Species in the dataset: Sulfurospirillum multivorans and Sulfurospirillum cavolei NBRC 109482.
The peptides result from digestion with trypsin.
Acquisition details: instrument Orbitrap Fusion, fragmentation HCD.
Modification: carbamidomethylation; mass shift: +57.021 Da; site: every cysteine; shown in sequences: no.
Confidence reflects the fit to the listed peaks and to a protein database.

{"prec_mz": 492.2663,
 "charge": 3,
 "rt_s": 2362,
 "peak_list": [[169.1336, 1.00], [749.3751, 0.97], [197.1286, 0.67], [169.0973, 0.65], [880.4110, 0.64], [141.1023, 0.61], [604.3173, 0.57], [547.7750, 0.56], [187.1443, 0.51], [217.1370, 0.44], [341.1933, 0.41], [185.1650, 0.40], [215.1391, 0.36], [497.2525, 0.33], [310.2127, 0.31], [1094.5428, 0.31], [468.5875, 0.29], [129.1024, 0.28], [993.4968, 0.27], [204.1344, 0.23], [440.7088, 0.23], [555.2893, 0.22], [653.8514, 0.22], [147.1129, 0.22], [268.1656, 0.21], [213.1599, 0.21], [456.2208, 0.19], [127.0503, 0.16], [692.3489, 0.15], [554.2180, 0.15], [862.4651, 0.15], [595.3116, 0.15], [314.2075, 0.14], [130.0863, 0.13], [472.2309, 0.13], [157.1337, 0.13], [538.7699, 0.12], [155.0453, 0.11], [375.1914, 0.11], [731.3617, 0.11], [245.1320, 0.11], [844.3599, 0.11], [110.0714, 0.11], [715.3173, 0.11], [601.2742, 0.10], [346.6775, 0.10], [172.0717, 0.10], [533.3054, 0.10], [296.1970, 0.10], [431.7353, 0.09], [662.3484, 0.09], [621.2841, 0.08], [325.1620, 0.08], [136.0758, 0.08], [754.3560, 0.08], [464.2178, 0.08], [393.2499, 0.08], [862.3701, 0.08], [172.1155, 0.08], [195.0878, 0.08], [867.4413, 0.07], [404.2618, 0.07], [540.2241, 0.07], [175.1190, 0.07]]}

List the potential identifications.
1) APVITIMGHVDHGK, 0.99

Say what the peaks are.
immonium H = 110.0714, y1-18 = 129.1024, y1-17 = 130.0863, a2 = 141.1023, y1 = 147.1129, b2 = 169.0973, internal PV-28 = 169.1336, internal VI-28 = 185.1650, internal IT-28 = 187.1443, internal GH = 195.0878, internal PV = 197.1286, y2 = 204.1344, internal VI = 213.1599, internal IT = 215.1391, internal IM-28 = 217.1370, internal IM = 245.1320, b3 = 268.1656, internal VIT-18 = 296.1970, internal PVI = 310.2127, internal VIT = 314.2075, y3 = 341.1933, y6(2+) = 346.6775, y7(2+) = 375.1914, y8(2+) = 440.7088, y4 = 456.2208, y13(3+) = 468.5875, y9(2+) = 497.2525, y10-18(2+) = 538.7699, y10(2+) = 547.7750, y5 = 555.2893, y11-18(2+) = 595.3116, y11(2+) = 604.3173, y12(2+) = 653.8514, y6 = 692.3489, y7-18 = 731.3617, y7 = 749.3751, y8 = 880.4110, y9 = 993.4968, y10 = 1094.5428